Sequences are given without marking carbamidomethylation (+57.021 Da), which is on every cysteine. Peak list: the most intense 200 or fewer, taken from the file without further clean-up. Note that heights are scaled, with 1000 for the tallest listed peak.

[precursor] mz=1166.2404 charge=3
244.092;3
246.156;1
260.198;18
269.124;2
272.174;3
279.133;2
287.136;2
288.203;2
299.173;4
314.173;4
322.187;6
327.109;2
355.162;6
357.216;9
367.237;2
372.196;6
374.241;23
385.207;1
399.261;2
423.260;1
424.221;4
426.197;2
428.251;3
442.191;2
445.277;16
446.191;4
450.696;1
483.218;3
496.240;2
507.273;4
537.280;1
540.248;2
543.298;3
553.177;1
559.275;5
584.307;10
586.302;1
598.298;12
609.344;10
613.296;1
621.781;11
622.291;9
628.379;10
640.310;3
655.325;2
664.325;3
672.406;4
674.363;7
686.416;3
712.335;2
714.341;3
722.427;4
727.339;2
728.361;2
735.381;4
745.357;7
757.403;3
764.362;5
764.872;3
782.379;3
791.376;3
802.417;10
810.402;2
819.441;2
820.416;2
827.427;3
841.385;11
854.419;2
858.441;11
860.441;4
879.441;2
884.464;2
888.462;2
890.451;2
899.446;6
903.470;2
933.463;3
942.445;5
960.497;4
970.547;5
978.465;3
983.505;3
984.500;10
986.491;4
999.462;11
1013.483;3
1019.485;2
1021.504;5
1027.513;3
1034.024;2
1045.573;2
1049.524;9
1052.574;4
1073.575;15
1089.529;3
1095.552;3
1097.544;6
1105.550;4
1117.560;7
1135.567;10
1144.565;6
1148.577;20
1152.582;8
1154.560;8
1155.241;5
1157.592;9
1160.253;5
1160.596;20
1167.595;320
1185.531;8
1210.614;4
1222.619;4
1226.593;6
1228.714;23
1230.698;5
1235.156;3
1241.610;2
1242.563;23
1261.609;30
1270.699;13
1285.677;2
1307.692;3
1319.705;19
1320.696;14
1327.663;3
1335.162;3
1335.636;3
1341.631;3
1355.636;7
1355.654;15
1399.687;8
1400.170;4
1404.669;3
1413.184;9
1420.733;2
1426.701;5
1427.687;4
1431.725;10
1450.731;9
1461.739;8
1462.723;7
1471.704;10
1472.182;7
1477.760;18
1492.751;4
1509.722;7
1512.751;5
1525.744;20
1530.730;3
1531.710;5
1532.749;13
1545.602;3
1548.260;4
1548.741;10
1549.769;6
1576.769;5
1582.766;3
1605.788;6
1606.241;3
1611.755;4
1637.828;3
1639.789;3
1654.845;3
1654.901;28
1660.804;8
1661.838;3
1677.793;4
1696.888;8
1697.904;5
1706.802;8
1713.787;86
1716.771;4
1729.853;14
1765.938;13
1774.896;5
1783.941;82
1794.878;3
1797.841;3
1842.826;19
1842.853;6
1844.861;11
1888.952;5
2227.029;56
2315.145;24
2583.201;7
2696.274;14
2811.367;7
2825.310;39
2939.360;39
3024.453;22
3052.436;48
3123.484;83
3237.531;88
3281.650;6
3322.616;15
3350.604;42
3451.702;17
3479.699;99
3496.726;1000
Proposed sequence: RTNPEGGETGWGLATADEPMRPGTTLENLANLK
Estimated confidence: 0.90
Other candidates: none in contention
PTMs: none
Formula: C148H238N44O52S
Monoisotopic mass: 3495.7052 Da
Precursor mass error: -1.7 ppm
Matched intensity: 60%
Bonds covered: 21 of 32
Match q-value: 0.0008
From protein: 3-oxoadipyl-CoA/3-oxo-5,6-dehydrosuberyl-CoA thiolase (paaJ3, A0ABY3YWU4)
Location: 204-236
Taxon: Streptomyces rimosus
Residues whose order the peaks leave open: R1-N3, P4-E5, T9-G10, A14-T15, A16-D17, P19-R21, P22-T25
Interpreted peaks:
y(2)+	260.198
y(3)+	374.241
y(4)+	445.277
y(6)+	672.406
y(12)+	1270.699
y(15)+	1654.901
y(16)+	1783.941
b(3)+	372.196
b(5)+	598.298
b(6)+	655.325
b(7)+	712.335
b(8)+	841.385
b(10)+	999.462
b(11)+	1185.531
b(12)+	1242.563
b(12)++	621.781
b(13)+	1355.654
b(15)++	764.362
b(17)+	1713.787
b(18)+	1842.826
b(21)+	2227.029
b(25)+	2583.201
b(26)+	2696.274
b(27)+	2825.310
b(28)+	2939.360
b(29)+	3052.436
b(30)+	3123.484
b(31)+	3237.531
b(32)+	3350.604
y(3)-NH3+	357.216
y(4)-NH3+	428.251
y(15)-NH3++	819.441
y(16)-H2O+	1765.938
y(19)-NH3++	1027.513
y(31)-NH3++	1611.755
y(32)-H2O+	3322.616
b(15)-H2O+	1509.722
b(16)-NH3++	791.376
b(27)-NH3++	1404.669
a(29)+	3024.453
prec-H2O+++	1160.253
prec+	3496.726
int EGG	244.092
int NLA	299.173
int TNPE	442.191
prec-H2O+++ isotope	1160.596

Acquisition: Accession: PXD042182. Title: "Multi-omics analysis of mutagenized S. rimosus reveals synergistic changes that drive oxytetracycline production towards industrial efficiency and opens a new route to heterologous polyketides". Sample species: Streptomyces rimosus subsp. rimosus. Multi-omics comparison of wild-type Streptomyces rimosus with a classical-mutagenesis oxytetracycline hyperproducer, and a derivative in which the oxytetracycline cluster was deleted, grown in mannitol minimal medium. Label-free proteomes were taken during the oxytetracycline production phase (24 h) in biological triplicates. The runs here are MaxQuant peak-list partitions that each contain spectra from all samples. Experimental condition: material: cells. Proteins were proteolysed with trypsin. The measurements were made on Q Exactive HF. The software merged each recognised isotope cluster into one peak at charge 1.